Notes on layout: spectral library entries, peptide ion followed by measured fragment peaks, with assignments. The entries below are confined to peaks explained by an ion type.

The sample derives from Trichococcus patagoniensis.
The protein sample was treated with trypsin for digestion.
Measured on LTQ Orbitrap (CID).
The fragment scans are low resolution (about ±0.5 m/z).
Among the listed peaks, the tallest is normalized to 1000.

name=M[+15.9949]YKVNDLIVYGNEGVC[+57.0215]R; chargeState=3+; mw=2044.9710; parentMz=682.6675
> 477.5   179 y8^2
> 491.2   216 y4
> 497.0   302 b8^2
> 546.6   1000 b9^2
> 656.8   341 b11^2
> 713.8   170 b12^2
> 778.2   532 b13^2
> 791.4   378 y7
> 806.8   127 b14^2
> 856.1   421 b15^2
> 880.3   305 b7
> 993.3   384 b8
> 1053.4   223 y9
END
Estimated confidence: very high, 99%

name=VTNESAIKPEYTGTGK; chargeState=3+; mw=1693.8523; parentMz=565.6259
> 426.6   96 y8^2
> 490.8   79 y9^2
> 547.4   80 y10^2
> 583.0   124 y11^2
> 626.4   231 y6
> 690.8   122 y13^2
> 747.9   1000 y14^2
> 798.3   296 y15^2
END
Estimated confidence: very high, 99%

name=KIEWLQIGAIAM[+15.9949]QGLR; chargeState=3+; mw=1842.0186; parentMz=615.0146
> 371.6   757 b3
> 456.4   878 b7^2 or y4-NH3
> 520.6   1000 b9^2
> 557.5   850 b4
> 787.6   387 y7-NH3
> 932.5   463 y9
END
Estimated confidence: very high, 99%

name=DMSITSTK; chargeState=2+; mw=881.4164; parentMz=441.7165
> 218.9   292 a2
> 229.0   21 b2-H2O
> 334.0   49 b3
> 335.1   41 y3
> 432.7   645 precursor-H2O^2
> 436.2   46 y4
> 549.3   135 y5
> 618.3   31 y6-H2O
> 636.3   1000 y6
END
Estimated confidence: very high, 99%